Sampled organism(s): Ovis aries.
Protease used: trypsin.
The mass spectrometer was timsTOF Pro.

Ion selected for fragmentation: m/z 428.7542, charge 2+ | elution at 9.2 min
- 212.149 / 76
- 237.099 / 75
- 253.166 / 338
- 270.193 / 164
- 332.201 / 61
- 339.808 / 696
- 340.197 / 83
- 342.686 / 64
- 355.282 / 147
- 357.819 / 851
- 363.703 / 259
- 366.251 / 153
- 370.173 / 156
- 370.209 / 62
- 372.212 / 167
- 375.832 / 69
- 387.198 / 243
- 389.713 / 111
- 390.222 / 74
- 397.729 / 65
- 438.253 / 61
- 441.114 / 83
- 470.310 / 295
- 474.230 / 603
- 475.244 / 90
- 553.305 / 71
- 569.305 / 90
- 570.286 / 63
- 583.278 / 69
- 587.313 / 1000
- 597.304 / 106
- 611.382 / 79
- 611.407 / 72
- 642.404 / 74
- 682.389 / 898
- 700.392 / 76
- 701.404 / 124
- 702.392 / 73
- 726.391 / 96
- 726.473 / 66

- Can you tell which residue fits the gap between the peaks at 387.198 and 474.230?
  Measured gap 87.032 versus residue mass 87.032: a match to serine (S).

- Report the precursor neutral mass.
  Subtract 1.00728 from the m/z and multiply the result by 2: 855.494 Da.

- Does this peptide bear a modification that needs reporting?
  Negative.

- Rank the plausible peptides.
  LRISPDR
Posterior probability: 99%

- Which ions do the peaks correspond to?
  253.166 b2-NH3, 270.193 b2, 355.282 a3, 363.703 y6-NH3(2+), 366.251 b3-NH3, 370.173 y3-NH3, 372.212 y6(2+), 387.198 y3, 470.310 b4, 474.230 y4, 569.305 y5-H2O, 570.286 y5-NH3, 587.313 y5, 682.389 b6, 726.391 y6-NH3

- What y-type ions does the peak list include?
  y3, y4, y5 and y6.

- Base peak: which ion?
  The annotation at m/z 587.313 is y5, which stands for the last 5 residues (ISPDR), charge 1+.

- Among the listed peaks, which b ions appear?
  b2, b4 and b6.

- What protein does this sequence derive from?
  Macrophage migration inhibitory factor (MIF, Q1ZZU7), residues 88 to 94.